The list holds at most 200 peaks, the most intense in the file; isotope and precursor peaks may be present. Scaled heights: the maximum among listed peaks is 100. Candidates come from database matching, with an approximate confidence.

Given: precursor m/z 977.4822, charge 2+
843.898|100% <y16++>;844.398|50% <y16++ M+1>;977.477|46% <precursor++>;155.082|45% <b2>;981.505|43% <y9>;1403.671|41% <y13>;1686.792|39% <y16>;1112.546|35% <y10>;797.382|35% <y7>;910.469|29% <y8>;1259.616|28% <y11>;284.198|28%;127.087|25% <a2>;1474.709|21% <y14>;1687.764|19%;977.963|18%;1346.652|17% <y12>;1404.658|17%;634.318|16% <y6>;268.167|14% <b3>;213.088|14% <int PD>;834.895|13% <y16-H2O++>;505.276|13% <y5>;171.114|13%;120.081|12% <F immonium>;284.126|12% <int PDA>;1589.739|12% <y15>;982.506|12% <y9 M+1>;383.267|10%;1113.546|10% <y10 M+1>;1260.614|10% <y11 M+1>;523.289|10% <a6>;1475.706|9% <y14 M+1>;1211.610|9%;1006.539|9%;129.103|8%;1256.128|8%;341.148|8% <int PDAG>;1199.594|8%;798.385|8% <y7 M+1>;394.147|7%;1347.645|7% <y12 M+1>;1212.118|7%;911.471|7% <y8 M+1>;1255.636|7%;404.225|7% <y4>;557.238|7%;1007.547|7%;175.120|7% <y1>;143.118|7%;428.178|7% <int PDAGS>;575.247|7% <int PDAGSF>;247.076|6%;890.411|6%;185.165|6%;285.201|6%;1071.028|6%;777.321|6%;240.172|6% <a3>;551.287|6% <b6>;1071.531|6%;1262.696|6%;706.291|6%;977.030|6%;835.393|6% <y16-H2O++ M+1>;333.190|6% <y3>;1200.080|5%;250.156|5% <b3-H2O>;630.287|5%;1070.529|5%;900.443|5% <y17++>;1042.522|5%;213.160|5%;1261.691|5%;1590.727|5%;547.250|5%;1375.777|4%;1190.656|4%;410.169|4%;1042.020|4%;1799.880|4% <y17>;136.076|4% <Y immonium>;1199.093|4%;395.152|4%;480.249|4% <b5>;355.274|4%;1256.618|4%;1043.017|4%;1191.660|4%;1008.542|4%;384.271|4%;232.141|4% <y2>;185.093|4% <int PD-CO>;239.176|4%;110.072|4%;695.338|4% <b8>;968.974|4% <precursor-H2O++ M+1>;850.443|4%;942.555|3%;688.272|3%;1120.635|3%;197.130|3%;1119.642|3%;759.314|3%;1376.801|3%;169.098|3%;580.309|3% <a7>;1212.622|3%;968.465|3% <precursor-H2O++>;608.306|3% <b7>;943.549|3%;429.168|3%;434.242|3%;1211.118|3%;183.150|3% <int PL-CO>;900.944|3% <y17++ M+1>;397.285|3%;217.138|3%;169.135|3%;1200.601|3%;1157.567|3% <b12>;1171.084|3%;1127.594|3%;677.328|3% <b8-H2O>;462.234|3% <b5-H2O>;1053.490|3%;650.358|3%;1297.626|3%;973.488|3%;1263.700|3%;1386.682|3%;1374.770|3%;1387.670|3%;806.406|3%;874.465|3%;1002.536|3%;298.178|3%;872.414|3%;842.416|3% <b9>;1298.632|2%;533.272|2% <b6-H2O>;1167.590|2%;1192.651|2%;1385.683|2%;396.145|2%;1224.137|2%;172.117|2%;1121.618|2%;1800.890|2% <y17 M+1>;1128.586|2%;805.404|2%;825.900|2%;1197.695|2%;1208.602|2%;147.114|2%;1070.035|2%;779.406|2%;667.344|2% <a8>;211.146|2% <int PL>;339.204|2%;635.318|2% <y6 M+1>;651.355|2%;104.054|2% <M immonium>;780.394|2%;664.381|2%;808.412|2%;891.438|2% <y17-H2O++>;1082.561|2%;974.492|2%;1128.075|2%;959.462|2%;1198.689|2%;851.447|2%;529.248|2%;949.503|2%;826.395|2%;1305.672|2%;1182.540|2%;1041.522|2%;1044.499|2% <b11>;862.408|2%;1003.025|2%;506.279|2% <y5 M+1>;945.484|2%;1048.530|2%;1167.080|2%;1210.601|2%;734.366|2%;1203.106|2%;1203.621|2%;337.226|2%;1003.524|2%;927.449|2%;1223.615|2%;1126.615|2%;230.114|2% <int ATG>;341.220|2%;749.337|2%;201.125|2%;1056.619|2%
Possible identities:
- GPLPDAGSFMALYETATGR, 99%
Mods: none
Elemental formula: C86H132N22O28S
Monoisotopic mass: 1952.9302 Da
Bonds covered: 17 of 18
Protein match: HAD-superfamily hydrolase, subfamily IIA (DVU_1941, Q72AQ1)
Residues: 160-178
Species: Nitratidesulfovibrio vulgaris
Neutral mass: 1952.950 Da
Order taken from the database: G1-P2

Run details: The study covers Nitratidesulfovibrio vulgaris str. Hildenborough and Methanococcus maripaludis S2. Recorded for this sample: material: whole cells; medium: CCMA medium, anaerobic, 37 °C; time: stationary phase. enzyme=trypsin. Instrument = Orbitrap Exploris 480; fragmentation = HCD.